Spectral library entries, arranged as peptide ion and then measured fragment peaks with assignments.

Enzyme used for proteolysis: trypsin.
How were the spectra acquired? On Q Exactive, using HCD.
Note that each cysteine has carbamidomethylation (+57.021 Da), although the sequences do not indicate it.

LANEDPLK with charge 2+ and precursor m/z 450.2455
110.071 : 0.08
114.043 : 0.08
115.050 : 0.08
115.086 : 0.06
116.071 : 0.06
120.080 : 0.11
129.102 : 0.41 y1-H2O
130.086 : 0.20 y1-NH3
136.076 : 0.12
143.118 : 0.15
147.113 : 0.44 y1
157.133 : 0.65 a2
158.092 : 0.12
171.112 : 0.28
173.129 : 0.05
175.119 : 0.93
182.082 : 0.06
183.149 : 0.16
185.128 : 0.24 b2
185.165 : 0.11
186.088 : 0.05
186.123 : 0.05
200.139 : 0.06
204.134 : 0.14
211.144 : 0.13
225.019 : 0.05
226.118 : 0.06
244.093 : 0.21
249.122 : 0.07
249.160 : 0.09
260.196 : 0.09 y2
269.124 : 0.05
271.024 : 0.08
277.117 : 0.10
281.149 : 0.15
308.089 : 0.33
319.632 : 0.18
321.156 : 0.08
329.617 : 0.11
334.635 : 0.05
336.800 : 0.12
341.115 : 0.07
357.249 : 1.00 y3
359.118 : 0.08 internal NED
362.025 : 0.10
363.024 : 0.07
374.238 : 0.07
383.662 : 0.05
384.163 : 0.05
398.668 : 0.05
405.182 : 0.05
416.191 : 0.10
456.169 : 0.07 internal NEDP
456.280 : 0.05
468.154 : 0.05
472.275 : 0.15 y4
601.316 : 0.09 y5
620.249 : 0.05
672.368 : 0.06
687.373 : 0.06
698.332 : 0.09 y6-NH3
715.361 : 0.53 y6
769.372 : 0.06 y7-NH3
786.398 : 0.49 y7
Chance of being right: 0.99

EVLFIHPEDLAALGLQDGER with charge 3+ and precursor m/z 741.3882
110.071 : 0.15 imm. H
120.081 : 0.12 imm. F
129.102 : 0.03
136.075 : 0.07
143.118 : 0.06 internal LG-CO
157.133 : 0.06 internal LA-CO
171.113 : 0.05 internal LG
175.119 : 0.16 y1
183.113 : 0.08
185.127 : 0.05 internal LA
201.123 : 0.30 a2
211.108 : 0.05 b2-H2O
229.118 : 0.15 b2
230.114 : 0.04
235.119 : 0.05 internal HP
242.149 : 0.06 internal LQ
251.150 : 0.03 internal IH
261.159 : 0.03 internal LF
270.108 : 0.03
299.061 : 0.09
324.191 : 0.04 b3-H2O
342.130 : 0.03 internal PED
342.200 : 0.05 b3
359.028 : 0.05
361.182 : 0.41 y3
398.217 : 0.05 internal FIH
444.233 : 0.03 y8++
471.260 : 0.04 b4-H2O
476.208 : 0.16 y4
489.270 : 0.04 b4
511.303 : 0.03 internal LFIH
513.314 : 0.03
587.240 : 0.07 y5-NH3
592.269 : 0.05
597.307 : 0.03 b10++
604.267 : 0.27 y5
717.352 : 0.20 y6
721.400 : 0.09 b6-H2O
734.342 : 0.03
739.431 : 0.08
743.434 : 0.03
757.343 : 0.05 y7-NH3
774.372 : 1.00 y7
801.893 : 0.03 y15-H2O++
810.895 : 0.03 y15++
852.424 : 0.04
887.457 : 0.23 y8
923.457 : 0.03
958.493 : 0.15 y9
965.503 : 0.03 b8
997.520 : 0.03 y18++
1029.534 : 0.05 y10
1036.541 : 0.04
1062.523 : 0.18 b9-H2O
1080.538 : 0.07 b9
1107.564 : 0.03
1175.608 : 0.13 b10-H2O
1193.626 : 0.07 b10
1246.643 : 0.08 b11-H2O
1264.663 : 0.09 b11
1265.644 : 0.06
1317.685 : 0.08 b12-H2O
1335.693 : 0.15 b12
1483.735 : 0.12 y14
Chance of being right: 0.99

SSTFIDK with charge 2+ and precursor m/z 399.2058
110.071 : 0.13
112.087 : 0.07
120.081 : 0.38 imm. F
124.039 : 0.14
127.050 : 0.18
129.066 : 0.13
129.102 : 0.22 y1-H2O
130.086 : 0.18 y1-NH3
141.066 : 0.07
145.060 : 0.34
147.076 : 0.23 a2
147.112 : 0.27 y1
157.061 : 0.07 b2-H2O
158.092 : 0.13
173.055 : 0.44
175.071 : 0.11 b2
175.119 : 0.83
188.038 : 0.07
195.040 : 0.16
205.064 : 0.08
205.119 : 0.07
215.139 : 0.10
221.128 : 0.18
230.077 : 0.38
231.113 : 0.10
233.164 : 0.06
249.123 : 0.14
252.649 : 0.24
262.139 : 0.33 y2
267.108 : 0.08
281.160 : 0.36
284.648 : 0.07
305.160 : 0.18
309.671 : 0.27
322.187 : 0.85
326.812 : 0.07
328.660 : 0.29
337.678 : 0.10
339.968 : 0.18
349.667 : 0.18
352.979 : 0.16
355.962 : 0.08
358.178 : 0.36
359.102 : 0.09
366.177 : 0.07
367.183 : 0.09
375.224 : 0.18 y3
377.112 : 0.07
383.953 : 0.36
384.951 : 0.14
401.962 : 0.15
409.233 : 0.12
421.255 : 1.00
431.238 : 0.25
492.245 : 0.07
504.293 : 0.31
522.288 : 0.13 y4
561.314 : 0.52
568.287 : 0.18
618.334 : 0.18
623.335 : 0.12 y5
625.314 : 0.12
628.319 : 0.31
692.318 : 0.10
Chance of being right: 0.98